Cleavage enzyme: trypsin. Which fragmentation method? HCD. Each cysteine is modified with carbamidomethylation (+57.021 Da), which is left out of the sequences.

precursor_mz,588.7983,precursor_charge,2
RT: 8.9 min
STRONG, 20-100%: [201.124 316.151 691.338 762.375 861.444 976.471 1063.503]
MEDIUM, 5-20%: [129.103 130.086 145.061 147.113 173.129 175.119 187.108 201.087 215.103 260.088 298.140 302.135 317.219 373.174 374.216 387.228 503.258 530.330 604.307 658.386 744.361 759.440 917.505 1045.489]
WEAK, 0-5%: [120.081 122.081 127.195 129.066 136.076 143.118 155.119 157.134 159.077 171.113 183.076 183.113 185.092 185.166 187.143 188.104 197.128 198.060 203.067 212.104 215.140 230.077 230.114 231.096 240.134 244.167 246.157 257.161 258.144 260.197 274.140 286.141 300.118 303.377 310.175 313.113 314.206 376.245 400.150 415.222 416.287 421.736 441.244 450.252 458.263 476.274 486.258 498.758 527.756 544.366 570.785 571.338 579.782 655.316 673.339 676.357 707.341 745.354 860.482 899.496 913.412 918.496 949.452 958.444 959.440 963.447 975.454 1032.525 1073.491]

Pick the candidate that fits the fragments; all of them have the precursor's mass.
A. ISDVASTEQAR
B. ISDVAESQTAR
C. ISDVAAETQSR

A, ISDVASTEQAR.

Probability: 0.99
Ion assignments: y7 at 762.375; y6 at 691.338; y9 at 976.471; y10 at 1063.503; b3 at 316.151; y8 at 861.444; b2 at 201.124; b3-H2O at 298.140; a2 at 173.129; int DV-CO at 187.108; y1 at 175.119; y7-NH3²⁺ at 373.174; y5 at 604.307; a4 at 387.228; int SDV at 302.135; y4 at 503.258; y3 at 374.216; int DV at 215.103; y7-H2O at 744.361; y10-H2O at 1045.489; b4 at 415.222; int VAS-H2O at 240.134; b2-H2O at 183.113; y2 at 246.157; y9-NH3 at 959.440; int SD at 203.067; int VA at 171.113; y7-NH3 at 745.354; int VAS at 258.144; int AS at 159.077; b5 at 486.258; int VA-CO at 143.118; int DVA at 286.141; int TE at 231.096; a5 at 458.263